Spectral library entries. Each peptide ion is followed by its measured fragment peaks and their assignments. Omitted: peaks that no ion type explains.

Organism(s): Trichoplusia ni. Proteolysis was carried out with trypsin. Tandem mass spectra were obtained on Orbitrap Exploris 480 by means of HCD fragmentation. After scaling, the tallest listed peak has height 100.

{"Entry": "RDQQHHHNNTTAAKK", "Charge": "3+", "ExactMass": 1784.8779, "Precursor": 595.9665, "MZ": [129.102, 802.370, 665.311, 147.113, 756.346, 720.827, 130.086, 711.822, 676.303, 820.393, 492.764, 847.464, 589.963, 275.208, 527.239, 200.139, 637.317, 584.255, 685.307, 528.252, 984.520, 747.835, 625.780, 774.376, 470.217, 561.295, 939.428, 634.784, 272.135, 811.881, 733.420, 747.339, 346.245, 401.687, 257.197, 252.109, 275.125], "ab": [100, 36, 36, 34, 33, 26, 25, 23, 21, 16, 15, 14, 14, 13, 12, 11, 11, 11, 10, 10, 10, 10, 10, 9, 8, 8, 8, 7, 7, 7, 6, 5, 5, 4, 4, 3, 3], "ann": ["y1-H2O", "b6", "b5", "y1", "b13++", "b12++", "y1-NH3", "b12-H2O++", "b11-H2O++", "b14++", "y9++", "y8", "precursor-H2O+++", "y2", "b8++", "internal-AK", "a5", "b9++", "b11++", "b4", "y9", "b13-NH3++", "b10-H2O++", "a6", "b7++", "y10++", "b7", "b10++", "b2", "b14-NH3++", "y7", "b13-H2O++", "y3", "b6++", "y2-H2O", "internal-HN", "internal-HH"]}
Confidence: 99%

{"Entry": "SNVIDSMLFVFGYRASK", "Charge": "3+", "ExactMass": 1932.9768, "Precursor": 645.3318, "MZ": [202.082, 1074.574, 828.437, 927.505, 681.369, 301.151, 129.102, 316.097, 1187.655, 334.107, 185.056, 447.191, 120.081, 136.076, 703.369, 147.113, 316.150, 174.087, 624.345, 817.926, 185.165, 219.080, 130.086, 1057.550, 414.721, 760.874, 817.422, 213.160], "ab": [100, 60, 55, 35, 31, 29, 21, 17, 17, 15, 14, 13, 12, 12, 10, 10, 10, 9, 9, 9, 9, 8, 8, 8, 8, 7, 7, 6], "ann": ["b2", "y9", "y7", "y8", "y6", "b3", "y1-H2O", "internal-DSM-H2O", "y10", "internal-DSM", "b2-NH3", "internal-IDSM", "F immonium", "Y immonium", "y12++", "y1", "internal-IDS", "a2", "y5", "y14++ M+1", "internal-VI-CO", "internal-SM", "y1-NH3", "y9-NH3", "y7++", "y13++", "y14++", "internal-VI"]}
Confidence: 99%

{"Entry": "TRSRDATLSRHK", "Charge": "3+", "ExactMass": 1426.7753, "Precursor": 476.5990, "MZ": [470.924, 308.661, 470.594, 572.813, 812.474, 564.300, 129.102, 527.305, 599.289, 640.388, 284.172, 585.821, 147.113, 632.828, 130.086, 251.147, 670.326, 771.373, 741.437, 266.161, 577.307, 241.129, 300.148, 344.180, 451.244, 510.280, 494.762, 442.916], "ab": [100, 61, 29, 28, 18, 16, 14, 13, 13, 12, 11, 10, 10, 10, 9, 7, 7, 7, 6, 6, 6, 5, 4, 4, 3, 3, 3, 3], "ann": ["precursor-NH3+++", "b5++", "precursor-H2O+++", "b10++", "y7", "b10-NH3++", "y1-H2O", "y4", "b5-NH3", "y5", "y2", "y10++", "y1", "b11-NH3++", "y1-NH3", "b4++", "b6-NH3", "b7-NH3", "y6", "y2-H2O", "y10-NH3++", "b2-NH3", "b5-NH3++", "b6++", "b8++", "y4-NH3", "b9++", "y11+++"]}
Confidence: 99%

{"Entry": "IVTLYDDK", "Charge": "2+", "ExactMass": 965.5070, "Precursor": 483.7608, "MZ": [185.165, 754.362, 540.230, 262.140, 213.160, 377.166, 187.144, 136.076, 853.430, 215.139, 653.314, 129.102, 147.113, 394.124, 296.197, 130.086, 835.421, 736.347, 173.128, 201.124, 314.208, 244.129, 522.220, 359.156, 392.182, 279.098, 493.229, 418.213, 245.113], "ab": [100, 83, 47, 40, 29, 28, 27, 24, 21, 18, 17, 14, 13, 10, 7, 5, 5, 5, 5, 4, 4, 4, 4, 4, 3, 3, 2, 2, 2], "ann": ["a2", "y6", "y4", "y2", "b2", "y3", "internal-TL-CO", "Y immonium", "y7", "internal-TL", "y5", "y1-H2O", "y1", "internal-YDD", "b3-H2O", "y1-NH3", "y7-H2O", "y6-H2O", "internal-VT-CO", "internal-VT", "b3", "y2-H2O", "y4-H2O", "y3-H2O", "internal-LYD", "internal-YD", "internal-TLYD", "y7-H2O++", "y2-NH3"]}
Confidence: 99%

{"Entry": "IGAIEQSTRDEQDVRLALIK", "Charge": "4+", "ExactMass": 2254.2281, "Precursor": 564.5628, "MZ": [714.722, 406.789, 147.113, 941.986, 951.007, 130.086, 171.113, 129.102, 998.526, 672.036, 242.150, 634.340, 695.715, 886.486, 157.133, 260.197, 822.460, 1007.545, 143.118, 812.571, 185.128, 591.326, 592.854, 371.192, 129.066, 813.944, 243.134, 528.333, 215.139], "ab": [100, 72, 72, 71, 52, 51, 50, 38, 38, 33, 30, 29, 28, 27, 20, 17, 16, 15, 14, 11, 8, 7, 7, 6, 6, 6, 5, 4, 4], "ann": ["y19+++", "y7++", "y1", "b17++", "y16++", "y1-NH3", "b2", "y1-H2O", "b18++", "y17+++", "b3", "y16+++", "y18+++", "y15++", "internal-AI-CO", "y2", "y14++", "y17++", "a2", "y7", "internal-AI", "y15+++", "y10++", "internal-IEQ", "internal-GA", "y14-NH3++", "internal-IE", "y9++", "internal-IE-CO"]}
Confidence: 99%